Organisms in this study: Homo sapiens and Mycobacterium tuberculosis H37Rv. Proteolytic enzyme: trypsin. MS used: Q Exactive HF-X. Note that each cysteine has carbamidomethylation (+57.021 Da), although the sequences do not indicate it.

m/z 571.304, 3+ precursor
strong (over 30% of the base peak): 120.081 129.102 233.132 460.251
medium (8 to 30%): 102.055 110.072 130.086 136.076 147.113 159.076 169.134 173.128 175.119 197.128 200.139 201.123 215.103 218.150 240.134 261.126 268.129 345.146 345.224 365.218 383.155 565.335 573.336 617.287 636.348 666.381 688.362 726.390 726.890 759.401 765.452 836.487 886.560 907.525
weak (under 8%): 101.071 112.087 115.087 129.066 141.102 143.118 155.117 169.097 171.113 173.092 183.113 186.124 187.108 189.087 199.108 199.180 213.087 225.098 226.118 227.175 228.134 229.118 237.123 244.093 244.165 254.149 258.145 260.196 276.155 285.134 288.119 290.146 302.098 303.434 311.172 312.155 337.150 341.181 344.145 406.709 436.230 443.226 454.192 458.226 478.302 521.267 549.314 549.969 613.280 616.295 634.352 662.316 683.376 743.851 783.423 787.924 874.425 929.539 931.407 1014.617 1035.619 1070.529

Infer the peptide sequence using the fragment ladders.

The precursor m/z of 571.304 at charge 3+ translates to a neutral mass of 1710.890 Da.

The y ladder begins at 19.018 (water plus a proton) and is read from the C-terminus:
y1 147.113: +128.095 = K
y2 218.150: +71.037 = A
y3 365.218: +147.068 = F
y4 478.302: +113.084 = L/I
y5 565.335: +87.033 = S
y6 666.381: +101.046 = T
y7 765.452: +99.071 = V
y8 836.487: +71.035 = A
y9 907.525: +71.038 = A
y10 1035.619: +128.094 = K
Step from the last y ion to MH+: 676.28 = an unresolved gap

So far the sequence reads (676.28 Da)KAAVTSLFAK, with masses in place of the unread parts. L = Leu or Ile.

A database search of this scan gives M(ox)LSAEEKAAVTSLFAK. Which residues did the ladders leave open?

- M(ox)LSAEE: calculated 676.274, observed 676.28
Total: 1710.886 Da calculated, 1710.890 Da from the precursor.

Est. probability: 99%
Peak assignments: {"y1": 147.113, "y2": 218.150, "y3": 365.218, "y3(2+)": 183.113, "y4": 478.302, "y5": 565.335, "y6": 666.381, "y7": 765.452, "y8": 836.487, "y9": 907.525, "y10": 1035.619, "y14(2+)": 726.390, "b2": 261.126, "y1-H2O": 129.102, "y1-NH3": 130.086, "y2-H2O": 200.139, "y2-NH3": 201.123, "b2-CH4SO": 197.128, "b6-CH4SO": 613.280, "a2": 233.132, "precursor-CH4SO(3+)": 549.969, "int. SAE": 288.119, "int. AEEK": 458.226, "immonium E": 102.055, "immonium F": 120.081, "y14(2+) iso1": 726.890}